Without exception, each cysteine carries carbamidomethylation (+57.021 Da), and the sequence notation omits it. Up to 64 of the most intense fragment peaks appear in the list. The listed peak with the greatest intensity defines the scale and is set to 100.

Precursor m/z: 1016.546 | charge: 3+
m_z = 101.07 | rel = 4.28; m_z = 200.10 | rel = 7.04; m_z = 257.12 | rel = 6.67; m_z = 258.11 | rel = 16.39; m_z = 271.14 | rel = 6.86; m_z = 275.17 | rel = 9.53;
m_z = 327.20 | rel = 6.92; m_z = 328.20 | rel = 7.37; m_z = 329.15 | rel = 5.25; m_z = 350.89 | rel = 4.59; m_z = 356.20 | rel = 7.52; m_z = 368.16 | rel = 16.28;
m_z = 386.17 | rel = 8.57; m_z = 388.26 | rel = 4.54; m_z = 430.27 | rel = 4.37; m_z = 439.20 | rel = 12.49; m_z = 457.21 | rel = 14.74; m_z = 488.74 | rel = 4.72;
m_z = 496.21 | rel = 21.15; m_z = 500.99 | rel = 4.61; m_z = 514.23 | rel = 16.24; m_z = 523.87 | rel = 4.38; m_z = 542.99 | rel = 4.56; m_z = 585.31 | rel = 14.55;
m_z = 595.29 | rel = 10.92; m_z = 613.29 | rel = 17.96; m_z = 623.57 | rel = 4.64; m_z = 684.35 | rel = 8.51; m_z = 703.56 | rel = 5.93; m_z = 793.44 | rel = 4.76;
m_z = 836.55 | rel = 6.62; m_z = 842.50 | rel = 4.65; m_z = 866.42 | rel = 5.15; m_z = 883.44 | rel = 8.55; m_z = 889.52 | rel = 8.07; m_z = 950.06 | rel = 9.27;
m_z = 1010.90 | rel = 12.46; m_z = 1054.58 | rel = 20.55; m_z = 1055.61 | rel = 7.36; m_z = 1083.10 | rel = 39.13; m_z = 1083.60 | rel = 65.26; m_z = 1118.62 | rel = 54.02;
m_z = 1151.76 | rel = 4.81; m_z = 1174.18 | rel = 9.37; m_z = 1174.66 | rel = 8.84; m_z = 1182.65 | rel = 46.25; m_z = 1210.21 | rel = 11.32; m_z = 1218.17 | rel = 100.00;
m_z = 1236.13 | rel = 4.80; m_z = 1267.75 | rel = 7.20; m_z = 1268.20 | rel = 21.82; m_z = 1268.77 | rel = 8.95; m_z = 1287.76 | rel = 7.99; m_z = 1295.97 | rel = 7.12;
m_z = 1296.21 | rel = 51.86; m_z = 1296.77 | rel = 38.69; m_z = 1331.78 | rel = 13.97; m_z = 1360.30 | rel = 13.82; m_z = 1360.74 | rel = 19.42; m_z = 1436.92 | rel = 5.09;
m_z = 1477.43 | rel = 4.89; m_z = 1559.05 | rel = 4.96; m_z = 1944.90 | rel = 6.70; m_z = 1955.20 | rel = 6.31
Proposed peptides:
- EGAAGAGVAQAGPLVDGELLRLQAENTALQK, 90%
Formula: C130H219N39O45; Matched intensity: 64%; Bonds covered: 12 of 30; Taxon: Homo sapiens; Neutral mass: 3046.616 Da; Residues whose order the peaks leave open: E1-A3, P13-A28, Q30-K31
Ions assigned:
m_z = 101.07 | rel = 4.28 | assignment = immonium Q; m_z = 200.10 | rel = 7.04 | assignment = int. AQ; m_z = 257.12 | rel = 6.67 | assignment = int. QAG; m_z = 258.11 | rel = 16.39 | assignment = b3; m_z = 271.14 | rel = 6.86 | assignment = int. AQA; m_z = 275.17 | rel = 9.53 | assignment = y2;
m_z = 327.20 | rel = 6.92 | assignment = ?; m_z = 328.20 | rel = 7.37 | assignment = ?; m_z = 329.15 | rel = 5.25 | assignment = b4; m_z = 350.89 | rel = 4.59 | assignment = ?; m_z = 356.20 | rel = 7.52 | assignment = int. GVAQ; m_z = 368.16 | rel = 16.28 | assignment = b5-H2O;
m_z = 386.17 | rel = 8.57 | assignment = b5; m_z = 388.26 | rel = 4.54 | assignment = y3; m_z = 430.27 | rel = 4.37 | assignment = ?; m_z = 439.20 | rel = 12.49 | assignment = b6-H2O; m_z = 457.21 | rel = 14.74 | assignment = b6; m_z = 488.74 | rel = 4.72 | assignment = ?;
m_z = 496.21 | rel = 21.15 | assignment = b7-H2O; m_z = 500.99 | rel = 4.61 | assignment = ?; m_z = 514.23 | rel = 16.24 | assignment = b7; m_z = 523.87 | rel = 4.38 | assignment = ?; m_z = 542.99 | rel = 4.56 | assignment = ?; m_z = 585.31 | rel = 14.55 | assignment = ?;
m_z = 595.29 | rel = 10.92 | assignment = b8-H2O; m_z = 613.29 | rel = 17.96 | assignment = b8; m_z = 623.57 | rel = 4.64 | assignment = ?; m_z = 684.35 | rel = 8.51 | assignment = ?; m_z = 703.56 | rel = 5.93 | assignment = ?; m_z = 793.44 | rel = 4.76 | assignment = ?;
m_z = 836.55 | rel = 6.62 | assignment = ?; m_z = 842.50 | rel = 4.65 | assignment = ?; m_z = 866.42 | rel = 5.15 | assignment = b11-NH3; m_z = 883.44 | rel = 8.55 | assignment = b11; m_z = 889.52 | rel = 8.07 | assignment = ?; m_z = 950.06 | rel = 9.27 | assignment = ?;
m_z = 1010.90 | rel = 12.46 | assignment = ?; m_z = 1054.58 | rel = 20.55 | assignment = y19 2+; m_z = 1055.61 | rel = 7.36 | assignment = ?; m_z = 1083.10 | rel = 39.13 | assignment = y20 2+; m_z = 1083.60 | rel = 65.26 | assignment = y20 2+ isotope; m_z = 1118.62 | rel = 54.02 | assignment = y21 2+;
m_z = 1151.76 | rel = 4.81 | assignment = ?; m_z = 1174.18 | rel = 9.37 | assignment = ?; m_z = 1174.66 | rel = 8.84 | assignment = ?; m_z = 1182.65 | rel = 46.25 | assignment = y22 2+; m_z = 1210.21 | rel = 11.32 | assignment = ?; m_z = 1218.17 | rel = 100.00 | assignment = y23 2+;
m_z = 1236.13 | rel = 4.80 | assignment = b26-NH3 2+; m_z = 1267.75 | rel = 7.20 | assignment = ?; m_z = 1268.20 | rel = 21.82 | assignment = ?; m_z = 1268.77 | rel = 8.95 | assignment = ?; m_z = 1287.76 | rel = 7.99 | assignment = ?; m_z = 1295.97 | rel = 7.12 | assignment = ?;
m_z = 1296.21 | rel = 51.86 | assignment = y25 2+; m_z = 1296.77 | rel = 38.69 | assignment = ?; m_z = 1331.78 | rel = 13.97 | assignment = ?; m_z = 1360.30 | rel = 13.82 | assignment = ?; m_z = 1360.74 | rel = 19.42 | assignment = ?; m_z = 1436.92 | rel = 5.09 | assignment = ?;
m_z = 1477.43 | rel = 4.89 | assignment = ?; m_z = 1559.05 | rel = 4.96 | assignment = ?; m_z = 1944.90 | rel = 6.70 | assignment = ?; m_z = 1955.20 | rel = 6.31 | assignment = ?

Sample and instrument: Material from Homo sapiens was analysed. The protease used was trypsin. The data were collected using HCD fragmentation.